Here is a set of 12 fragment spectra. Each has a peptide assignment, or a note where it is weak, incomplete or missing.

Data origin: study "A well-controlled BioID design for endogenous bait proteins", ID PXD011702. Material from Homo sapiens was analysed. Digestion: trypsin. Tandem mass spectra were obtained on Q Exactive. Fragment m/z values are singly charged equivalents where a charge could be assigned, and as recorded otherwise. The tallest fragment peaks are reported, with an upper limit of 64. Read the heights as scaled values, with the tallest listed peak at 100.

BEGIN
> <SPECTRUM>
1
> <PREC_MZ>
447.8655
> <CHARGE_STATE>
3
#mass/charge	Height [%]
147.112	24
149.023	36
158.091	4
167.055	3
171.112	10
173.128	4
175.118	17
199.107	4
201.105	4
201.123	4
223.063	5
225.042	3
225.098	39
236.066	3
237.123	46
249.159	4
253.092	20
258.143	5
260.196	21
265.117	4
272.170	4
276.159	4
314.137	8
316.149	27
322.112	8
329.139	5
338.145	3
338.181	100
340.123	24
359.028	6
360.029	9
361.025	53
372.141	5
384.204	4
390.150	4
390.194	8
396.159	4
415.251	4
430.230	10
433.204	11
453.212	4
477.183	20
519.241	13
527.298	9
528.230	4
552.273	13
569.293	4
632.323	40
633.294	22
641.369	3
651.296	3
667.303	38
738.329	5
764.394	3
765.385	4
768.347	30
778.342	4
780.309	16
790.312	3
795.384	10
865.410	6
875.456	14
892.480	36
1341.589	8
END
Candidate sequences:
  SHDHPTDVDYR: 99%
Theoretical neutral mass: 1340.5745 Da
Precursor error: +0.1 ppm
Backbone bonds with an ion: 9 of 10
Protein's organism: Homo sapiens
Order taken from the database: S1-H2
Matched peaks: 338.181 [y2], 225.098 [b2], 667.303 [y5], 768.347 [y6], 316.149 [internal TDV], 340.123 [b3], 477.183 [b4], 175.118 [y1], 552.273 [y4], 433.204 [y7 2+], 322.112 [b3-H2O], 865.410 [y7], 329.139 [b6-H2O 2+], 453.212 [y3], 158.091 [y1-NH3], 528.230 [internal PTDVD], 390.150 [internal HDH], 790.312 [b7], 338.145 [b6 2+]

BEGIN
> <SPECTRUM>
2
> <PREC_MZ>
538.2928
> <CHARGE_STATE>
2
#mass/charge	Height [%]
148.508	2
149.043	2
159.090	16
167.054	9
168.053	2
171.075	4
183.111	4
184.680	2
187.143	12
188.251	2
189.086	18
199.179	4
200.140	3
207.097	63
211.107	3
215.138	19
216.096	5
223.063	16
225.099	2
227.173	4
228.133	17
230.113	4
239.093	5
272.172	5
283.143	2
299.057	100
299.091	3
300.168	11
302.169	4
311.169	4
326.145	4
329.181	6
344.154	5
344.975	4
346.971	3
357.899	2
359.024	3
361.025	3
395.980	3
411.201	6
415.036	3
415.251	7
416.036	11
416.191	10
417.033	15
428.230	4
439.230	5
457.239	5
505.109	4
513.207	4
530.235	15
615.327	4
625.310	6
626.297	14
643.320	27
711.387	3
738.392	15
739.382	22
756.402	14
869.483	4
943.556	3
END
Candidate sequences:
  INTQWLLTS: 99%
Theoretical neutral mass: 1074.5710 Da
Precursor error: +0.1 ppm
Backbone bonds with an ion: 6 of 8
Protein's organism: Streptomyces avidinii
Order taken from the database: I1-N2, T8-S9
Matched peaks: 207.097 [y2], 643.320 [b5], 739.382 [b6-NH3], 215.138 [internal LT], 189.086 [y2-H2O], 228.133 [b2], 159.090 [immonium W], 530.235 [internal NTQW], 738.392 [b6-H2O], 626.297 [b5-NH3], 756.402 [b6], 187.143 [internal LT-CO], 300.168 [internal WL], 416.191 [internal TQW], 415.251 [y4-H2O], 625.310 [b5-H2O], 329.181 [b3], 457.239 [b4], 344.154 [internal NTQ], 439.230 [b4-H2O], 216.096 [internal NT], 302.169 [y3-H2O], 869.483 [b7], 199.179 [internal LL-CO], 230.113 [internal TQ], 311.169 [b3-H2O], 428.230 [internal QWL], 615.327 [a5], 227.173 [internal LL], 326.145 [internal NTQ-H2O], 200.140 [a2], 211.107 [b2-NH3]

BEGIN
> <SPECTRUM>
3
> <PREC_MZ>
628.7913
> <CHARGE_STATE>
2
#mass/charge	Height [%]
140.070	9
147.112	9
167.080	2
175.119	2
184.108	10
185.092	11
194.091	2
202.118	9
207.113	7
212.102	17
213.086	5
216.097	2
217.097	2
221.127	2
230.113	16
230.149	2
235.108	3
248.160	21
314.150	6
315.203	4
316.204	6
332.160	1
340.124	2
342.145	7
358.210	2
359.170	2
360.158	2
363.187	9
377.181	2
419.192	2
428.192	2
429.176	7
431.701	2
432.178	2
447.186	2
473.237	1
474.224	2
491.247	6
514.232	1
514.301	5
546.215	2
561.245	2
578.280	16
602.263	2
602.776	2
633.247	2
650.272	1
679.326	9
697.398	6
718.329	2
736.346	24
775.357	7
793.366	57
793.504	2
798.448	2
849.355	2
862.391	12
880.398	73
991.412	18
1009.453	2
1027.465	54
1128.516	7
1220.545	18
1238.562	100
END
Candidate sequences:
  QTFSGGTSQDTK: 99%
Theoretical neutral mass: 1255.5681 Da
Precursor error: -0.0 ppm
Backbone bonds with an ion: 11 of 11
Protein's organism: Homo sapiens
Order taken from the database: none
Matched peaks: 880.398 [y9], 793.366 [y8], 1027.465 [y10], 736.346 [y7], 248.160 [y2], 991.412 [b10-H2O], 212.102 [b2-H2O], 230.113 [b2], 578.280 [y5], 862.391 [y9-H2O], 679.326 [y6], 147.112 [y1], 202.118 [a2], 363.187 [y3], 207.113 [internal FS-CO], 775.357 [y8-H2O], 1128.516 [y11], 491.247 [y4], 213.086 [b2-NH3], 235.108 [internal FS], 447.186 [b4-NH3], 359.170 [b3-H2O], 230.149 [y2-H2O], 1009.453 [y10-H2O], 474.224 [y4-NH3], 360.158 [b3-NH3], 718.329 [y7-H2O], 431.701 [y9-H2O 2+], 561.245 [y5-NH3], 217.097 [internal FS-H2O], 216.097 [internal SQ], 377.181 [b3], 473.237 [y4-H2O], 514.232 [y10 2+]

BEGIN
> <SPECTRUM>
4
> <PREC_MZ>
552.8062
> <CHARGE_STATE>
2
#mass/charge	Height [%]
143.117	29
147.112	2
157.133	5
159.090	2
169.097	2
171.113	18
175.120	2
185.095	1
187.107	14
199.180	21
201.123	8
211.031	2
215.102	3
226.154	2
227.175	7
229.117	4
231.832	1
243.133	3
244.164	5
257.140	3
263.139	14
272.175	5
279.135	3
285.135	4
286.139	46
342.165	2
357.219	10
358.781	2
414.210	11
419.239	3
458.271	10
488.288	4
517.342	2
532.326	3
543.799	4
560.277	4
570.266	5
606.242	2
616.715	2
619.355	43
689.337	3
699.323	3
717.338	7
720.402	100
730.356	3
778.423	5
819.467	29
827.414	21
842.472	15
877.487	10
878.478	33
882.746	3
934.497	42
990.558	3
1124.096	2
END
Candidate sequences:
  AVDVVFQAQK: 35%
Matched peaks: 720.402 [y6], 286.139 [b3], 934.497 [y8], 819.467 [y7], 143.117 [a2], 171.113 [b2], 187.107 [internal VD-CO], 543.799 [parent-H2O 2+], 215.102 [internal VD], 147.112 [y1]

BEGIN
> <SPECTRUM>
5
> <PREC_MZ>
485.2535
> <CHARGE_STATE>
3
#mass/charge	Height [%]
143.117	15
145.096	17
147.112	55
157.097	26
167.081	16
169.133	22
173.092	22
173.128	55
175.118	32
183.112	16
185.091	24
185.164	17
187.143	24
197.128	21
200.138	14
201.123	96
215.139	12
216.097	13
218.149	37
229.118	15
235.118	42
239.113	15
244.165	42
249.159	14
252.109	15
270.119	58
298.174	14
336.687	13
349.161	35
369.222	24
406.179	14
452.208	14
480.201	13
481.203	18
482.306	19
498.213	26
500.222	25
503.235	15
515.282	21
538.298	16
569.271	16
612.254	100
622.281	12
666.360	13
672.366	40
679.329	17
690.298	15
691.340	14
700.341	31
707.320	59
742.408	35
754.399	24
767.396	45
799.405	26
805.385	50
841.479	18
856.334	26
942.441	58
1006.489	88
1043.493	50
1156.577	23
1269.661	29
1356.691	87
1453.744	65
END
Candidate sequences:
  PSLLTHNENMVAK: 99%
Theoretical neutral mass: 1452.7395 Da
Precursor error: -0.6 ppm
Backbone bonds with an ion: 11 of 12
Protein's organism: Homo sapiens
Order taken from the database: E8-N9
Matched peaks: 201.123 [y2-NH3], 1006.489 [b9], 1356.691 [y12], 1453.744 [parent], 942.441 [y8], 147.112 [y1], 1043.493 [y9], 805.385 [y7], 218.149 [y2], 1269.661 [y11], 157.097 [a2], 185.091 [b2], 1156.577 [y10], 569.271 [b10 2+], 167.081 [b2-H2O], 200.138 [y2-H2O], 691.340 [y6], 298.174 [b3]

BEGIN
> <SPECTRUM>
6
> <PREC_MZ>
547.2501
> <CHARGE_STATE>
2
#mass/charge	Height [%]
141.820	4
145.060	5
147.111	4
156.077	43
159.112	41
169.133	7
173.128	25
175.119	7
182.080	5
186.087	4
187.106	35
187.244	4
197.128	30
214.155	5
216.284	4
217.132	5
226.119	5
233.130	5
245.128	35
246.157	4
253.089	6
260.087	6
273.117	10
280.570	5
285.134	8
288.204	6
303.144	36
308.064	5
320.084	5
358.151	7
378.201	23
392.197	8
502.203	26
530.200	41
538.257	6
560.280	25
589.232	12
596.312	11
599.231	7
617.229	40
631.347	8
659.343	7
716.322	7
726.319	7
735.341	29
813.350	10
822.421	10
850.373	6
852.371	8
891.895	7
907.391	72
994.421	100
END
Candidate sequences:
  VSGDYGHPVY: 99%
Theoretical neutral mass: 1092.4876 Da
Precursor error: -1.8 ppm
Backbone bonds with an ion: 7 of 9
Order taken from the database: Y5-H7
Matched peaks: 994.421 [y9], 907.391 [y8], 159.112 [a2], 187.106 [b2], 735.341 [y6], 378.201 [y3], 813.350 [b8], 358.151 [internal YGH], 260.087 [internal SGD], 850.373 [y7], 182.080 [y1], 226.119 [b3-H2O]

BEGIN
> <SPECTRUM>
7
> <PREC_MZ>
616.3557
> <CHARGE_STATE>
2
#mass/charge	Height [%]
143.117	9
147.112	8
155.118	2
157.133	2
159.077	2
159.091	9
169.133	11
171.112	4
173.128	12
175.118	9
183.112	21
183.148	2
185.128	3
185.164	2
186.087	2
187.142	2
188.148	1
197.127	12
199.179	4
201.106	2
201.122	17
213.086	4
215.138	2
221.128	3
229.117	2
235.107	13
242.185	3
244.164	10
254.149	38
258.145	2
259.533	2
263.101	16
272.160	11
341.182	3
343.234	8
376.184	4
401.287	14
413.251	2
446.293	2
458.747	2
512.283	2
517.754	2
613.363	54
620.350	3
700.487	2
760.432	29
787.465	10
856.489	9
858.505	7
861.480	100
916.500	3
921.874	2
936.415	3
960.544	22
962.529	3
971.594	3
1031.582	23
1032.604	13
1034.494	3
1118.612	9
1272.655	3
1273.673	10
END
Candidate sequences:
  LSAVTFPDIIR: 99%
Theoretical neutral mass: 1230.6972 Da
Precursor error: -0.3 ppm
Backbone bonds with an ion: 8 of 10
Protein's organism: Homo sapiens
Order taken from the database: P7-D8
Matched peaks: 861.480 [y7], 613.363 [y5], 254.149 [b3-H2O], 760.432 [y6], 1031.582 [y9], 960.544 [y8], 183.112 [b2-H2O], 201.122 [b2], 401.287 [y3], 173.128 [a2], 272.160 [b3], 244.164 [a3], 175.118 [y1], 143.117 [internal AV-CO], 1118.612 [y10], 171.112 [internal AV], 213.086 [internal PD], 159.077 [internal SA], 258.145 [internal SAV], 229.117 [internal DI]

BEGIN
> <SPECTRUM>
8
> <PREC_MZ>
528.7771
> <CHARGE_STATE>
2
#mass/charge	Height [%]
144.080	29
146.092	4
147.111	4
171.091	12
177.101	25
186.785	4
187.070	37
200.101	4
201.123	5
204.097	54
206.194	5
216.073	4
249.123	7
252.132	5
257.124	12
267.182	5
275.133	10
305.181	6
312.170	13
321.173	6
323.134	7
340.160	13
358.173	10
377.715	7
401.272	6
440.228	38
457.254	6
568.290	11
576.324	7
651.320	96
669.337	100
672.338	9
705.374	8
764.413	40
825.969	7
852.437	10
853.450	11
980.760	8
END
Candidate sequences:
  GNTPLWLAAN: 45%
Matched peaks: 669.337 [b6], 651.320 [b6-H2O], 204.097 [y2], 764.413 [b7-H2O], 187.070 [y2-NH3], 257.124 [y3-H2O], 853.450 [b8], 275.133 [y3]

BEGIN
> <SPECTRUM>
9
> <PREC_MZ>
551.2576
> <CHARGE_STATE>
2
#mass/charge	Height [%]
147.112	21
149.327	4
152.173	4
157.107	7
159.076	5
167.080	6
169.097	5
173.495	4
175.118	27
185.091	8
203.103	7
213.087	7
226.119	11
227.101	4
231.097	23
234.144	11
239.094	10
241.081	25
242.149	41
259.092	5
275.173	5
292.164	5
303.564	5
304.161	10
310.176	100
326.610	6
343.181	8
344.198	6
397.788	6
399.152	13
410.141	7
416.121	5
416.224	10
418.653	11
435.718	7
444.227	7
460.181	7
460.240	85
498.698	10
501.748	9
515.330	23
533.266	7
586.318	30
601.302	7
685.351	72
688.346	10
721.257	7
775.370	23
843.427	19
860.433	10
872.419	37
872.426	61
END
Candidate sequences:
  EEGTPQPESK: 99%
Theoretical neutral mass: 1100.4986 Da
Precursor error: +1.9 ppm
Backbone bonds with an ion: 5 of 9
Protein's organism: Homo sapiens
Order taken from the database: G3-T4, P5-Q6, P7-E8
Matched peaks: 460.240 [y4], 685.351 [y6], 241.081 [b2-H2O], 231.097 [a2], 147.112 [y1], 843.427 [y8], 399.152 [b4-H2O], 234.144 [y2], 343.181 [y6 2+], 259.092 [b2]

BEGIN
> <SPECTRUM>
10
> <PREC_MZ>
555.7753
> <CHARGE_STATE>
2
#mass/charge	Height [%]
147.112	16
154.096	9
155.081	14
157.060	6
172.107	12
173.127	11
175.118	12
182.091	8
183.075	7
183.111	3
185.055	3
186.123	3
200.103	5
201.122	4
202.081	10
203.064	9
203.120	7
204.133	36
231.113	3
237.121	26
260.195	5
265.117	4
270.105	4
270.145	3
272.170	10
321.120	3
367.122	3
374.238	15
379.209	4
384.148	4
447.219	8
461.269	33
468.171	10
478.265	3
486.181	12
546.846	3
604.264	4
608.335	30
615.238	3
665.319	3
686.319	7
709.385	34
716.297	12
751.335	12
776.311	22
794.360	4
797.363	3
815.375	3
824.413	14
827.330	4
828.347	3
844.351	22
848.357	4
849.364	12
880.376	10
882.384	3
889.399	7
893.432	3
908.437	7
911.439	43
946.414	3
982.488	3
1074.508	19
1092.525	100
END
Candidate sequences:
  QASDTFSGIGK: 99%
Theoretical neutral mass: 1109.5353 Da
Precursor error: +0.7 ppm
Backbone bonds with an ion: 9 of 10
Protein's organism: Homo sapiens
Order taken from the database: G8-I9
Matched peaks: 911.439 [y9], 204.133 [y2], 709.385 [y7], 461.269 [y5], 608.335 [y6], 776.311 [b8-H2O], 147.112 [y1], 374.238 [y4], 824.413 [y8], 172.107 [a2], 486.181 [b5-NH3], 203.064 [internal SD], 447.219 [y9-H2O 2+], 182.091 [b2-H2O], 889.399 [b9-H2O], 183.075 [b2-NH3], 200.103 [b2], 384.148 [b4-H2O], 270.105 [b3-NH3], 185.055 [internal SD-H2O], 982.488 [y10], 893.432 [y9-H2O], 186.123 [y2-H2O], 946.414 [b10-H2O]

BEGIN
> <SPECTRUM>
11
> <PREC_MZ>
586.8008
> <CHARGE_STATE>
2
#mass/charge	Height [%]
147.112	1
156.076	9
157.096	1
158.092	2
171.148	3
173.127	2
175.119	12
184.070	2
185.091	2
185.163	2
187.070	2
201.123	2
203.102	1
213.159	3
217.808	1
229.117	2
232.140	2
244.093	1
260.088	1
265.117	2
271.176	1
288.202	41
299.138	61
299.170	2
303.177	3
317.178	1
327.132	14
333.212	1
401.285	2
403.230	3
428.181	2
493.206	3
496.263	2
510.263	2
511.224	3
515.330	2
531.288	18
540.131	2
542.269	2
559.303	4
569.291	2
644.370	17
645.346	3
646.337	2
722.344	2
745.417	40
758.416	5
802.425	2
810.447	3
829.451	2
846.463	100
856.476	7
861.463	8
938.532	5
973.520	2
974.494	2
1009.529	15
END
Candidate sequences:
  YYTTIQDLR: 99%
Theoretical neutral mass: 1171.5873 Da
Precursor error: -0.2 ppm
Backbone bonds with an ion: 8 of 8
Protein's organism: Homo sapiens
Order taken from the database: none
Matched peaks: 846.463 [y7], 299.138 [a2], 288.202 [y2], 745.417 [y6], 531.288 [y4], 644.370 [y5], 1009.529 [y8], 327.132 [b2], 175.119 [y1], 403.230 [y3], 201.123 [internal DL-CO], 158.092 [y1-NH3], 185.091 [internal TT-H2O], 229.117 [internal DL], 496.263 [y8-H2O 2+], 428.181 [b3], 265.117 [internal YT], 271.176 [y2-NH3], 244.093 [internal QD], 203.102 [internal TT]

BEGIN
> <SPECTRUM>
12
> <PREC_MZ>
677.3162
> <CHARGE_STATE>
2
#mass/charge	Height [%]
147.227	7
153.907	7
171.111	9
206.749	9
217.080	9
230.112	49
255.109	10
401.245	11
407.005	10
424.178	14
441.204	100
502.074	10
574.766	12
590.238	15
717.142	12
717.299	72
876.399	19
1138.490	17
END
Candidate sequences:
  MADHYVPVPGGPN: 85%
Theoretical neutral mass: 1352.6183 Da
Precursor error: -0.3 ppm
Backbone bonds with an ion: 3 of 12
Order taken from the database: M1-V6, P7-V8, P9-G11, P12-N13
Matched peaks: 441.204 [y5], 717.299 [b6], 230.112 [y2], 424.178 [y5-NH3]